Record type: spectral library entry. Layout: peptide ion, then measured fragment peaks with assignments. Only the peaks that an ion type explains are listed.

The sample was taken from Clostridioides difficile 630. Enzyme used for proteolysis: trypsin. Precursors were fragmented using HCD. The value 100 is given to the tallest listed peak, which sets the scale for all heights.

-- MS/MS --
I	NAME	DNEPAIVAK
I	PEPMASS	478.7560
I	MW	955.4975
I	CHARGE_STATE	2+
129.10/24 <y1-H2O>, 130.09/8 <y1-NH3>
147.11/28 <y1>, 169.10/24 <int(PA)>
185.16/8 <int(IV-CO)>, 202.08/13 <a2>
212.07/8 <b2-H2O>, 213.05/32 <b2-NH3>
213.16/8 <int(IV)>, 218.15/29 <y2>
230.08/71 <b2>, 282.18/34 <int(PAI)>
299.70/10 <y6++>, 317.22/40 <y3>
342.09/12 <b3-NH3>, 381.25/15 <int(PAIV)>
430.30/7 <y4>, 501.34/24 <y5>
598.39/100 <y6>, 727.44/10 <y7>
Chance of being right: 99%